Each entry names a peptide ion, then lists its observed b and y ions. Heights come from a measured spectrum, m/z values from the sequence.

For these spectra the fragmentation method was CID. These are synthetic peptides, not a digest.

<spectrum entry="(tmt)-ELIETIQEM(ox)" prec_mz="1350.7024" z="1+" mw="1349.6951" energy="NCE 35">
<m_z>472.297 585.381 714.424 815.471 928.555 992.497 1056.614 1185.656</m_z>
<intensity>120 230 420 490 690 20 730 1000</intensity>
<ann>"b2" "b3" "b4" "b5" "b6" "y8" "b7" "b8"</ann>
</spectrum>

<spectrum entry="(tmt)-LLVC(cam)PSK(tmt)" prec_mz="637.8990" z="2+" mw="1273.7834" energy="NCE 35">
<m_z>343.254 360.699 376.276 410.233 456.338 463.308 466.775 555.407 560.361 715.437 720.391 812.490 819.460 899.522 932.544</m_z>
<intensity>590 40 440 10 690 200 20 830 990 540 1000 70 690 130 580</intensity>
<ann>"b1" "y4^2+" "y1" "y5^2+" "b2" "y2" "y6^2+" "b3" "y3" "b4" "y4" "b5" "y5" "b6" "y6"</ann>
</spectrum>

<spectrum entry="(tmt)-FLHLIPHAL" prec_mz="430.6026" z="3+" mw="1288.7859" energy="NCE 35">
<m_z>132.102 203.139 314.194 340.198 370.736 377.239 400.742 437.251 475.805 490.323 544.334 550.335 579.853 627.382 663.419 740.466 853.550</m_z>
<intensity>45 191 832 90 708 101 67 247 101 438 1000 213 90 236 202 56 315</intensity>
<ann>"y1" "y2" "b3^2+" "y3" "b4^2+" "b1" "y7^2+" "y4" "b6^2+" "b2" "b7^2+" "y5" "b8^2+" "b3" "y6" "b4" "b5"</ann>
</spectrum>

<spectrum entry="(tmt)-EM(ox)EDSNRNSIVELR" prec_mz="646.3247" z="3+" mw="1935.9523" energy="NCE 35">
<m_z>288.203 594.328 635.291 651.842 750.318 760.864 825.386 830.473 881.928</m_z>
<intensity>474 579 53 53 263 105 1000 53 105</intensity>
<ann>"y2" "y10^2+" "b3" "y11^2+" "b4" "b11^2+" "b12^2+" "y7" "b13^2+"</ann>
</spectrum>

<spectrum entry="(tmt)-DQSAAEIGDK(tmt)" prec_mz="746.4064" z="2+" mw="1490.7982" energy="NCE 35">
<m_z>345.197 376.276 473.256 491.303 548.324 560.288 574.311 631.325 661.408 702.362 790.451 831.405 861.488 932.525 944.489 1001.510 1019.557 1116.537 1147.616</m_z>
<intensity>290 920 160 70 340 160 20 190 350 260 130 550 260 150 300 100 220 1000 250</intensity>
<ann>"b1" "y1" "b2" "y2" "y3" "b3" "y9^2+" "b4" "y4" "b5" "y5" "b6" "y6" "y7" "b7" "b8" "y8" "b9" "y9"</ann>
</spectrum>

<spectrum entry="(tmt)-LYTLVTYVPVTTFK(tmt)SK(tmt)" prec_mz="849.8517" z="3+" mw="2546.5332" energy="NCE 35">
<m_z>343.254 376.276 463.308 484.321 506.318 534.845 585.368 607.365 634.903 683.429 720.449 732.963 814.495 819.518 820.566 865.019 914.553 920.565 967.634 971.095 1021.619 1043.124 1068.682 1083.629 1086.640 1103.150 1169.729 1182.697 1268.798 1365.851 1378.818 1464.919 1627.982 1729.030</m_z>
<intensity>90 80 90 30 80 50 130 160 20 1000 300 140 170 320 230 190 180 190 90 100 120 60 90 90 60 70 130 240 40 490 10 30 10 20</intensity>
<ann>"b1" "y1" "y2" "y4^2+" "b2" "y5^2+" "y6^2+" "b3" "y7^2+" "y8^2+" "b4" "y9^2+" "y10^2+" "b5" "y3" "y11^2+" "y12^2+" "b6" "y4" "y13^2+" "y14^2+" "b14^2+" "y5" "b7" "b15^2+" "y15^2+" "y6" "b8" "y7" "y8" "b10" "y9" "y10" "y11"</ann>
</spectrum>

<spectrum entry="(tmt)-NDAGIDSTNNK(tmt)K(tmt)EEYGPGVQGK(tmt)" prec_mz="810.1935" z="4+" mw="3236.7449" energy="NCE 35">
<m_z>344.213 376.276 433.297 436.264 459.240 517.795 530.277 561.356 587.299 649.369 660.424 669.733 692.383 700.383 707.747 717.446 735.397 745.762 779.444 789.751 794.920 814.498 815.410 825.467 841.109 846.797 860.117 871.520 884.492 893.139 902.442 903.499 927.178 935.826 954.833 965.520 973.549 1003.489 1004.096 1034.583 1038.070 1061.117 1102.592 1117.532 1118.139 1163.626 1168.662 1184.123 1212.634 1269.692 1292.668 1326.234 1339.205 1390.263</m_z>
<intensity>43 72 261 29 464 29 87 377 101 101 116 72 290 101 58 159 1000 159 72 812 159 87 348 116 130 58 304 304 116 493 29 101 812 319 72 159 43 348 145 203 58 14 87 72 43 58 29 116 130 29 58 14 29 14</intensity>
<ann>"b1" "y1" "y2" "y7^2+" "b2" "y8^2+" "b3" "y3" "b4" "b12^3+" "y4" "y12^3+" "b13^3+" "b5" "y13^3+" "y5" "b14^3+" "y14^3+" "y15^3+" "b15^3+" "b11^2+" "y6" "b6" "y11^2+" "b17^3+" "y17^3+" "b18^3+" "y7" "y18^3+" "b19^3+" "b7" "y19^3+" "y20^3+" "b20^3+" "b21^3+" "y21^3+" "b12^2+" "b8" "y12^2+" "y8" "b13^2+" "y13^2+" "b14^2+" "b9" "y14^2+" "y9" "y15^2+" "b15^2+" "b16^2+" "y17^2+" "y10" "y18^2+" "b19^2+" "y20^2+"</ann>
</spectrum>